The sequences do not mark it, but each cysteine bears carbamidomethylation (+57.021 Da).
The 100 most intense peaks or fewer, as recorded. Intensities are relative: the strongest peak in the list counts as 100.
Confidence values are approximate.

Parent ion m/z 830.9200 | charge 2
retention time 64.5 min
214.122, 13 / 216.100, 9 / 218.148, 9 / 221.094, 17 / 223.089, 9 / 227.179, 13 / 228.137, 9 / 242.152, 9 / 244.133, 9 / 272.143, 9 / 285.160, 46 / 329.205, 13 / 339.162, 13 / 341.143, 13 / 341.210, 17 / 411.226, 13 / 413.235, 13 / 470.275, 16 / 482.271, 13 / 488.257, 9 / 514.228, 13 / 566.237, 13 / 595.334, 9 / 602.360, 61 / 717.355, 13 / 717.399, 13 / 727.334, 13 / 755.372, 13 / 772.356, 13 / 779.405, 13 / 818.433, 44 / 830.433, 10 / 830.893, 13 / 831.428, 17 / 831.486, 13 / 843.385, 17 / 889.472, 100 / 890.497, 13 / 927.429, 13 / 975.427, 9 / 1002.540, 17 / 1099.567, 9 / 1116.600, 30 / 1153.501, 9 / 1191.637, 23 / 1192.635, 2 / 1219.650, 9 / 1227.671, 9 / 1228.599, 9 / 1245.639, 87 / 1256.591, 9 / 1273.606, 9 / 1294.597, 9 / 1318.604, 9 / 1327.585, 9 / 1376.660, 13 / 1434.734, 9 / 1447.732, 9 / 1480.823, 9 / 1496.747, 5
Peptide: VNAMENIATDISLNR (prob. 0.99)
Mods: none | Molecular formula: C68H117N21O25S | Error: +0.3 ppm | Matched intensity: 50% | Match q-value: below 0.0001 | Residues the ladder does not order: V1-N2, I11-R15
Peak annotations: 889.47 [y8]; 1245.64 [y11]; 602.36 [y5]; 285.16 [b3]; 818.43 [y7]; 1116.60 [y10]; 843.39 [b8]; 1002.54 [y9]; 717.40 [y6]; 214.12 [b2]; 772.36 [b7]; 927.43 [b9-NH3]; 1376.66 [y12]; 1099.57 [y10-NH3]; 1228.60 [y11-NH3]; 1447.73 [y13]

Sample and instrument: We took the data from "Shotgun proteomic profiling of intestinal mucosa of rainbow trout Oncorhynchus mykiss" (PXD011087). The sample under study is from Oncorhynchus mykiss. Experimental condition: material: posterior intestinal mucosa; treatment: mock exposure (sterile tryptic soya broth); time: 3 days post exposure; extract: FASP tryptic digest. Enzymatic digestion was performed using trypsin. Acquired on TripleTOF 5600.